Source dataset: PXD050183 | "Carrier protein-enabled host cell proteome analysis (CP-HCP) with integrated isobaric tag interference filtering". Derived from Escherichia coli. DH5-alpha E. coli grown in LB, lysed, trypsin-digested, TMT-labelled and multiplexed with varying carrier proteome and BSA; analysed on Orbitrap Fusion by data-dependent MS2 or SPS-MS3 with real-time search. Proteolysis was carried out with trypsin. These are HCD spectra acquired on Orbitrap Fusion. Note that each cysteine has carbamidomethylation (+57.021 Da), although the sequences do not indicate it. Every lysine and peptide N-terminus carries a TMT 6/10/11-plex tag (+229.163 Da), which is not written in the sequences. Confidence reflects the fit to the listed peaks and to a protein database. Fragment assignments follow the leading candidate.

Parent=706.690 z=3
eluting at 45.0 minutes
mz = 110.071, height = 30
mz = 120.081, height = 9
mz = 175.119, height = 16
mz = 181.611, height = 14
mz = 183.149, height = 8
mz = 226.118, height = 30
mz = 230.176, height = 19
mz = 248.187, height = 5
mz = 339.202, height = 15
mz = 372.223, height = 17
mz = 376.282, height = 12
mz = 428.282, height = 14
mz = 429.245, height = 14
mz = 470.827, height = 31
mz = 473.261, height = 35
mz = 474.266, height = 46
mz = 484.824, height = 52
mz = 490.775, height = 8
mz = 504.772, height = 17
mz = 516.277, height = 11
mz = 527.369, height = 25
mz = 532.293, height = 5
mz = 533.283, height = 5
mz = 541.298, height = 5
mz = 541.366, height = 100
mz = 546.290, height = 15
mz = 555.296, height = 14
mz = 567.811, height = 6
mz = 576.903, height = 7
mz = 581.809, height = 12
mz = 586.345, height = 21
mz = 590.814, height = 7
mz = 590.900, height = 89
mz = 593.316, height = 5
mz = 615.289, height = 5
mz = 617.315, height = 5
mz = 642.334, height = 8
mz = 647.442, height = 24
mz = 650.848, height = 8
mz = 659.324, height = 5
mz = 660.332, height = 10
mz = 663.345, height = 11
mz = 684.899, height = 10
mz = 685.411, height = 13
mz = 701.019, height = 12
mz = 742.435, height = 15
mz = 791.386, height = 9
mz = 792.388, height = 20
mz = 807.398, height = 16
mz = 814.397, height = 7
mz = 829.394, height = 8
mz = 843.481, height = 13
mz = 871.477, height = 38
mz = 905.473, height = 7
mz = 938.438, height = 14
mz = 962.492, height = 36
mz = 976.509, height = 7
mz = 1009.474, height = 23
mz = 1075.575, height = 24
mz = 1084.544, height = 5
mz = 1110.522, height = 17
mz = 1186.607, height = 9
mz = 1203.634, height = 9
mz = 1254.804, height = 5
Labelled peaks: y1 (175.119); y4 (474.266); y6 (660.332); y7 (807.398); y8 (938.438); y9 (1009.474); y10 (1110.522); b3 (473.261); b4 (586.345); b5 (685.411); b6 (742.435); b7 (871.477); b8++ (504.772); b9++ (555.296); b10++ (590.814); y11-H2O++ (615.289); y15-H2O++ (814.397); b9-H2O++ (546.290); b10-H2O++ (581.809); a7 (843.481); prec-NH3+++ (701.019); H immonium (110.071); F immonium (120.081)
Hits:
1. AGDIVGEHTAMFADIGER (confidence 99%)
Modifications: only the fixed ones | Formula: C88[13C]4H145N24[15N]O30S | Monoisotopic mass: 2117.0414 Da | Share of listed intensity explained: 36% | Cleavages seen: 12 of 17 | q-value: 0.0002 | Source protein: 4-hydroxy-tetrahydrodipicolinate reductase (dapB, P58209) | Protein's organism: Escherichia coli